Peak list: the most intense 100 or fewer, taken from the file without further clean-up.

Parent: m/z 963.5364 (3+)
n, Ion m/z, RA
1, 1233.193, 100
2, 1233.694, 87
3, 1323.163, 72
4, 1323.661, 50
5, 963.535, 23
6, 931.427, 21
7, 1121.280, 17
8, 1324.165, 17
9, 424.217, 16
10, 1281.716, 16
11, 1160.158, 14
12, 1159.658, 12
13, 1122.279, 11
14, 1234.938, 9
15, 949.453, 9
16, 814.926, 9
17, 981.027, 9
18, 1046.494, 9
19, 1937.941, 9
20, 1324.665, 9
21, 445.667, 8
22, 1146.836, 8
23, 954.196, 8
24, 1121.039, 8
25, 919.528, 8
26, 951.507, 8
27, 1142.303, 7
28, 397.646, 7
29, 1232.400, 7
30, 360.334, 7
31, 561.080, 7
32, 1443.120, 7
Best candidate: LPPHLAVPPPGAIPPALHLNPAFFPPPN
Match probability: 60%
Other contenders: none found
Matched peaks:
1233.193	b24²⁺
1233.694	b24²⁺ 13C
963.535	parent³⁺
424.217	y4
1281.716	b25²⁺
1160.158	b23²⁺ 13C
1159.658	b23²⁺
814.926	y15²⁺

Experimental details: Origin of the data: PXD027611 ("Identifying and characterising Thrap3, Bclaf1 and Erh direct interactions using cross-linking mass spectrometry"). Sample source (organism): Mus musculus. Experimental condition: strain: mouse embryonic stem cells; material: nuclear extract; treatment: DSSO cross-linking; extract: anti-ARID1A immunoprecipitation, high-pH reversed-phase fractionated. Digestion enzyme: trypsin. Spectra from Orbitrap Fusion Lumos, fragmentation method CID.